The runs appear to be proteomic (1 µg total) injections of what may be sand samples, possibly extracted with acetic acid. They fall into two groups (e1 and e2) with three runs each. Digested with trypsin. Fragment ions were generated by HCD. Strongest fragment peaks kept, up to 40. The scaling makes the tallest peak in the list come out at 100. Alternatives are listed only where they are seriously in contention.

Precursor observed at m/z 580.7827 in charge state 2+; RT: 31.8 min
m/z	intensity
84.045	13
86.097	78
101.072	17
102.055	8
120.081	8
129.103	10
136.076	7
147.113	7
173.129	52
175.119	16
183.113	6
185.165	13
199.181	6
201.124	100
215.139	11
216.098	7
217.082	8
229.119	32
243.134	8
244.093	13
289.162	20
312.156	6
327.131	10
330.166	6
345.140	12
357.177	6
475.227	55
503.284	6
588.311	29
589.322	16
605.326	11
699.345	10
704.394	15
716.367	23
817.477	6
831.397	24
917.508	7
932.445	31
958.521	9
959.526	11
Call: DLTDQLGEGGR (99%)
Formula: C46H77N15O20
Calculated mass: 1159.5469 Da
Share of listed intensity explained: 73%
Precursor neutral mass: 1159.551 Da
Order not shown by the fragments: D1-L2, G7-E8
What each peak is: 175.12 -> y1 +R, 289.16 -> y3 +GG, 475.23 -> y5 +GE, 588.31 -> y6 +L, 716.37 -> y7 +Q, 831.40 -> y8 +D, 932.45 -> y9 +T, 229.12 -> b2 +DL, 330.17 -> b3 +T, 699.35 -> y7-NH3, 312.16 -> b3-H2O, 201.12 -> a2, 215.14 -> int. LT, 216.10 -> int. DQ-CO, 217.08 -> int. TD, 244.09 -> int. DQ, 327.13 -> int. TDQ-H2O, 345.14 -> int. TDQ, 357.18 -> int. DQL, 84.05 -> immonium E-H2O, 86.10 -> immonium L/I, 101.07 -> immonium Q, 102.06 -> immonium E